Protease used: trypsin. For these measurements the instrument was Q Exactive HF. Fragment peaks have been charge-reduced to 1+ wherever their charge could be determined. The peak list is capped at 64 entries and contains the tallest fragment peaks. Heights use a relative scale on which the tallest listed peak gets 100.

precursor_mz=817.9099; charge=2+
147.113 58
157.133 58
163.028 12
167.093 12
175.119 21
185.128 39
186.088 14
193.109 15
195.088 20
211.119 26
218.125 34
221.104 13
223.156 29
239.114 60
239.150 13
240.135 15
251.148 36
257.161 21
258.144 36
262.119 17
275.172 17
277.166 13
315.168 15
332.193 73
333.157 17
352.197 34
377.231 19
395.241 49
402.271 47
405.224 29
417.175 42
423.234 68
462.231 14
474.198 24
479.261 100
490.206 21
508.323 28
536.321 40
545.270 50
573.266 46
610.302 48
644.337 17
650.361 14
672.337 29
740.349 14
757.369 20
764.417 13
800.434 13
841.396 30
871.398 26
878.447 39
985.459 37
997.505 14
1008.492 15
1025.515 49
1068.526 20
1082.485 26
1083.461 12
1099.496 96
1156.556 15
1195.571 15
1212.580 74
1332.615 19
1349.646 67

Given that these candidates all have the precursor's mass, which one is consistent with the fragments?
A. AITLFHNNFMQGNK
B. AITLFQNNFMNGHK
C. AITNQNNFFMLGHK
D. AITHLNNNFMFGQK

(D)

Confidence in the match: 99%
Peak assignments: y1 (147.113); a2 (157.133); b2 (185.128); GQ internal (186.088); TH-CO internal (211.119); TH-H2O internal (221.104); HL-CO internal (223.156); TH internal (239.114); HL internal (251.148); y2-H2O (257.161); y2-NH3 (258.144); NF internal (262.119); y2 (275.172); y3-NH3 (315.168); y3 (332.193); FGQ internal (333.157); ITH internal (352.197); a4 (395.241); b4-H2O (405.224); b4 (423.234); y4-NH3 (462.231); y4 (479.261); NNNF internal (490.206); a5 (508.323); b5 (536.321); y5 (610.302); b6 (650.361); y6-NH3 (740.349); y6 (757.369); b8 (878.447); y8 (985.459); b9-NH3 (1008.492); b9 (1025.515); y9 (1099.496); b10 (1156.556); y10 (1212.580); y11-NH3 (1332.615); y11 (1349.646)